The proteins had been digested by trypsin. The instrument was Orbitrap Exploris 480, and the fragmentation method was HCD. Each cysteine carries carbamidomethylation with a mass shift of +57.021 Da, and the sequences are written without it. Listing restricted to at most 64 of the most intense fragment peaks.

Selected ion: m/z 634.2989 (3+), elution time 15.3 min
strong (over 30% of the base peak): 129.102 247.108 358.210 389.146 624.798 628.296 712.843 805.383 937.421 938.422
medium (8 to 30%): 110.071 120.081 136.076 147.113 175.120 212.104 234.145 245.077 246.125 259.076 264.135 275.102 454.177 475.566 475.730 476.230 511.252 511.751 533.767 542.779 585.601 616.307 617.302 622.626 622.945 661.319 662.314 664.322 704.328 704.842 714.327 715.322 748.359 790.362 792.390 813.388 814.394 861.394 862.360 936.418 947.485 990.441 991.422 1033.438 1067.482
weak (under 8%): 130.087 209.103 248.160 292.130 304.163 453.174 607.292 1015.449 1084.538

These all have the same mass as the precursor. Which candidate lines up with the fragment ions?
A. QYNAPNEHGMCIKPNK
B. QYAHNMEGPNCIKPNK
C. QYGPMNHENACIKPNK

QYNAPNEHGMCIKPNK (A). Matched b and y ions stand at 11 for A, 4 for B and 4 for C.

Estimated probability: 99%
Peak identities:
- immonium H, 110.071
- y1-H2O, 129.102
- y1-NH3, 130.087
- immonium Y, 136.076
- y1, 147.113
- a2, 264.135
- b2-NH3, 275.102
- b2, 292.130
- y3, 358.210
- b3-NH3, 389.146
- y9++, 542.779
- y10++, 607.292
- precursor-H2O+++, 628.296
- y11++, 664.322
- y12-NH3++, 704.328
- y12++, 712.843
- y13++, 748.359
- y14++, 805.383
- y8, 947.485
- y9, 1084.538